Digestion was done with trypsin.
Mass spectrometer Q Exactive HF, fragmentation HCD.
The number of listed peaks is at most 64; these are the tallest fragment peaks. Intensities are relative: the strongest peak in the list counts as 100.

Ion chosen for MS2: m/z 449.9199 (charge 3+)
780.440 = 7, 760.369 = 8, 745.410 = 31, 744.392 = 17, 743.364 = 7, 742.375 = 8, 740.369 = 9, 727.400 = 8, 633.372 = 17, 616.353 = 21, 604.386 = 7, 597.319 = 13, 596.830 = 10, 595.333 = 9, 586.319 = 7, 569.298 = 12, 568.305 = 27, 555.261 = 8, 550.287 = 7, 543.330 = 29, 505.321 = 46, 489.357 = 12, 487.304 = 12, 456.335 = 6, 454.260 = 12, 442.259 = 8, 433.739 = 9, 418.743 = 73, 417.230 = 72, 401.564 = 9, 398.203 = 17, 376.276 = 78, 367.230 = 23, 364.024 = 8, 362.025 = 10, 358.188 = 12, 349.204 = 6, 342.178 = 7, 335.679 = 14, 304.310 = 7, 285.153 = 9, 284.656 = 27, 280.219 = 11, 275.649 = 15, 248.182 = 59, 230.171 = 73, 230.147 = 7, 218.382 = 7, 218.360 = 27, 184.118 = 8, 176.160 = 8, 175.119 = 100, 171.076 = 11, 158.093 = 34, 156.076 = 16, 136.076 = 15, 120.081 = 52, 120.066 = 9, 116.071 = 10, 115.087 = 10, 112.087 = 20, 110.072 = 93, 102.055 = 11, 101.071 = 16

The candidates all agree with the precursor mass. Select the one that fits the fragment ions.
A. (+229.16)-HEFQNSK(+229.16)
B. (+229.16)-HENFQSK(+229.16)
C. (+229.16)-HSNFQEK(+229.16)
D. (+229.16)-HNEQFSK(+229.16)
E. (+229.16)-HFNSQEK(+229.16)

The peptide is (+229.16)-HSNFQEK(+229.16) (C). Counting the matched b and y ions gives 3 for A, 3 for B, 10 for C, 3 for D and 6 for E.

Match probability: 99%
Marked peaks: Q immonium = 101.071, E immonium = 102.055, H immonium = 110.072, F immonium = 120.081, b(1)++ = 184.118, tag ion = 230.171, b(3)-H2O++ = 275.649, b(3)++ = 284.656, b(4)++ = 358.188, b(1) = 367.230, y(1) = 376.276, b(2) = 454.260, y(2)-H2O = 487.304, y(2) = 505.321, b(3)-H2O = 550.287, b(3) = 568.305, y(3)-NH3 = 616.353, y(3) = 633.372, y(4) = 780.440